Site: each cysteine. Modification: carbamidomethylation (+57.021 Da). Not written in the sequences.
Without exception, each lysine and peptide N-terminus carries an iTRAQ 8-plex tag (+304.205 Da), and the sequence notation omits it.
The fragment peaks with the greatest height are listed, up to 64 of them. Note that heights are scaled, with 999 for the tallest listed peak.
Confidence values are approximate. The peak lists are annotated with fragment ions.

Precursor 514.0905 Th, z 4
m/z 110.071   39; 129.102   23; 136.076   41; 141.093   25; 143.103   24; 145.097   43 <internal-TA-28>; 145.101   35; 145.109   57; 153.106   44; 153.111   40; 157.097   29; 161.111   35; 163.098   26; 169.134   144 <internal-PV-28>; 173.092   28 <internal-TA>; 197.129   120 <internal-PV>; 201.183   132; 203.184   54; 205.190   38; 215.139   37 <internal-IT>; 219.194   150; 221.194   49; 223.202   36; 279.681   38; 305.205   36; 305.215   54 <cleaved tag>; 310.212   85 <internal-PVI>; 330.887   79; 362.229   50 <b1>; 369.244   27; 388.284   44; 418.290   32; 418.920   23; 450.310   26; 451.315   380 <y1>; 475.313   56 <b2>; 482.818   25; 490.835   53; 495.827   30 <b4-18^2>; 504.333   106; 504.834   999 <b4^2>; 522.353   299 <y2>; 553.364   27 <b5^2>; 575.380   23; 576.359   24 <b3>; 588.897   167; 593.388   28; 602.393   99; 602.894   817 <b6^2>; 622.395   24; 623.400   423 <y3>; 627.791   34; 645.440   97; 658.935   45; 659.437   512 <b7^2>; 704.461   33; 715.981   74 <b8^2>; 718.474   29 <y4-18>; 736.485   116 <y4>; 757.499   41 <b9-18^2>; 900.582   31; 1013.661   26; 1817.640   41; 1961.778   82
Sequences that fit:
#1 GITKPVIITAK | near certain
Mods: only the fixed ones
Elemental formula: C74[13C]21H169N22[15N]3O23
Monoisotopic mass: 2052.3439 Da
Backbone bonds with an ion: 10 of 10
Neutral mass: 2052.333 Da

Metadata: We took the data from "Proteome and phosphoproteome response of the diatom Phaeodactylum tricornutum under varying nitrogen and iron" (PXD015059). Source species: Phaeodactylum tricornutum. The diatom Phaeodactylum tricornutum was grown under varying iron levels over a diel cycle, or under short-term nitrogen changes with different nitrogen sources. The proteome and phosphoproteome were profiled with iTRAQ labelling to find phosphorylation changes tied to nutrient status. Sample details: material: cells; fraction: fraction 1. Measured on LTQ Orbitrap Velos.